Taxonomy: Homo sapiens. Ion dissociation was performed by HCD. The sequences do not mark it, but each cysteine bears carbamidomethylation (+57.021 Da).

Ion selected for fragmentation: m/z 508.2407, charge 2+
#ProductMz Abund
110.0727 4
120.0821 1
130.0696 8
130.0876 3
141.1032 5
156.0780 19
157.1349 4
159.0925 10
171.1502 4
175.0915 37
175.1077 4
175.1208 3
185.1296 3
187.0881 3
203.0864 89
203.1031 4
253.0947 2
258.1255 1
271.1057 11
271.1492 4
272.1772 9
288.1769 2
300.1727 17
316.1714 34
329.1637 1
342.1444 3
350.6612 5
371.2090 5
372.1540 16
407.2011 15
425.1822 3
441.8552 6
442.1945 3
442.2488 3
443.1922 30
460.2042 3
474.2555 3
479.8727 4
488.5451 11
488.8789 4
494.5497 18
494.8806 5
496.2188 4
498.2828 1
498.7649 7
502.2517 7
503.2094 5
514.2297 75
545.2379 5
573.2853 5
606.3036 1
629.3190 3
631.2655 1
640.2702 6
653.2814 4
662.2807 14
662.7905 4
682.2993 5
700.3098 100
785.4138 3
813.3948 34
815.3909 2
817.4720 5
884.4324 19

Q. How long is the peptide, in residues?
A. The peptide is 9 residues long.

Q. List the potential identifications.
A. MAIWAATDH
Match confidence: 0.99

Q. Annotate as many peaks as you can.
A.
H immonium 110.0727
y1 156.0780
internal AI-CO 157.1349
W immonium 159.0925
a2 175.0915
internal AI 185.1296
b2 203.0864
y2-H2O 253.0947
internal WA 258.1255
y2 271.1057
internal IW-CO 272.1772
a3 288.1769
internal IW 300.1727
b3 316.1714
internal WAA 329.1637
y6 2+ 350.6612
internal AIW 371.2090
y3 372.1540
y7 2+ 407.2011
y4-H2O 425.1822
internal AIWA 442.2488
y4 443.1922
a4 474.2555
y5-H2O 496.2188
b4 502.2517
y5 514.2297
b5 573.2853
y6-H2O 682.2993
y6 700.3098
y7 813.3948
y8 884.4324